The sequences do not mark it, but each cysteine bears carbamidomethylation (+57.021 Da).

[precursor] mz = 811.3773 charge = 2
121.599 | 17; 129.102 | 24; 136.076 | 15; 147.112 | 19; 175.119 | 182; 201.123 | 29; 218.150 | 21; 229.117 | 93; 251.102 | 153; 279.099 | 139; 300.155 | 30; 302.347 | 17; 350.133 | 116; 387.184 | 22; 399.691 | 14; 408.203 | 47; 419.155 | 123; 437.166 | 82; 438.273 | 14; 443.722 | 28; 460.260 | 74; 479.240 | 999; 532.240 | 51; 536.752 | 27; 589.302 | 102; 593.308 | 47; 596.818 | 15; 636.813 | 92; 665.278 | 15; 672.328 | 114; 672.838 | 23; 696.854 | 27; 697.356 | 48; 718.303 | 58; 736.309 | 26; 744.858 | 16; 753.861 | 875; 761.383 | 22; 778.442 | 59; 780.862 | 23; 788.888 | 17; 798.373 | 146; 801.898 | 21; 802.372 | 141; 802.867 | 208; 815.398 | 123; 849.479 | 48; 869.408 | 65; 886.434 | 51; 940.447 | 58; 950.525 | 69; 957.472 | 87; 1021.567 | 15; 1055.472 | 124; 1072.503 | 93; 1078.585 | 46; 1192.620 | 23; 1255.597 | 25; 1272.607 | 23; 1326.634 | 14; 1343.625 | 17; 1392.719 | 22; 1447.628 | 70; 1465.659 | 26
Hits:
* DYASIDAAPEERER [confident]
Molecular formula: C67H104N20O27; Calculated monoisotopic mass: 1620.7380 Da; Mass error: +1.3 ppm; Neutral mass: 1620.740 Da; Order taken from the database: P9-E10, R12-E13
Fragment ions:
immonium Y: 136.076
y1: 175.119
internal SI: 201.123
a2: 251.102
b2: 279.099
b3: 350.133
internal ASID: 387.184
b4-18: 419.155
b4: 437.166
y7^2: 443.722
y3: 460.260
y8^2: 479.240
b5-18: 532.240
y9^2: 536.752
y4: 589.302
y11^2: 636.813
b6: 665.278
y12^2: 672.328
b7-18: 718.303
b7: 736.309
y13-18^2: 744.858
y13^2: 753.861
y6-17: 798.373
prec-18^2: 802.372
prec-17^2: 802.867
y6: 815.398
y7-17: 869.408
y7: 886.434
y8-17: 940.447
y8: 957.472
y9-17: 1055.472
y9: 1072.503
y11-17: 1255.597
y11: 1272.607
y12-17: 1326.634
b13: 1447.628
Apparently also in the isolation window: VEAENGATAGKFDLAK (2+, m/z 810.92): y1 147.112, y2 218.150, b2 229.117, b3 300.155, y7 778.442, y8 849.479, y9 950.525, y10 1021.567, y11 1078.585, y12 1192.620

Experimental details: Digested with trypsin.